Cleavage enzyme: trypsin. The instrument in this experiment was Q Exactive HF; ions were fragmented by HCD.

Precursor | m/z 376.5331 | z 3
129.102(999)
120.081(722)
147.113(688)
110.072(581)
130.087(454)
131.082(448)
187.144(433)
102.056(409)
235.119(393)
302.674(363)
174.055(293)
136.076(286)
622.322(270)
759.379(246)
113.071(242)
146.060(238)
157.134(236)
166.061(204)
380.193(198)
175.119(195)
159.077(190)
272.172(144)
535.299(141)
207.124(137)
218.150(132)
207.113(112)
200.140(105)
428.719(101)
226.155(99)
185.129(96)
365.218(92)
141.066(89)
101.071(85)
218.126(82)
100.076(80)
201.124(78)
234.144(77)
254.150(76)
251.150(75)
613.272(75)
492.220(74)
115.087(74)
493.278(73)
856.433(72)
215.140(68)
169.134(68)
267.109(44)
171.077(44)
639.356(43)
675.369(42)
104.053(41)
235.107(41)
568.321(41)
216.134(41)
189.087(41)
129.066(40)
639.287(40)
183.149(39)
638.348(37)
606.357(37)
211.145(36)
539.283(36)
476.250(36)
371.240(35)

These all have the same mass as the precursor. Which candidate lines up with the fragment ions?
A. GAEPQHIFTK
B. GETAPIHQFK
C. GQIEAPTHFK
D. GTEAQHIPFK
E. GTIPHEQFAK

Best fit: E
Ion matches (b and y): 2 for A, 1 for B, 1 for C, 2 for D and 10 for E.

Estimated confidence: almost certain
Fragment matches: 129.102 (y1-H2O) | 120.081 (imm. F) | 147.113 (y1) | 110.072 (imm. H) | 130.087 (y1-NH3) | 131.082 (a2) | 187.144 (int. TI-CO) | 102.056 (imm. E) | 235.119 (int. PH) | 622.322 (y5) | 759.379 (y6) | 380.193 (y6++) | 159.077 (b2) | 207.124 (int. PH-CO) | 218.150 (y2) | 200.140 (y2-H2O) | 428.719 (y7++) | 365.218 (y3) | 141.066 (b2-H2O) | 101.071 (imm. Q) | 201.124 (y2-NH3) | 254.150 (b3-H2O) | 492.220 (int. PHEQ) | 493.278 (y4) | 856.433 (y7) | 215.140 (int. TI) | 267.109 (int. HE) | 639.287 (int. PHEQF) | 183.149 (int. IP-CO) | 211.145 (int. IP) | 476.250 (y4-NH3)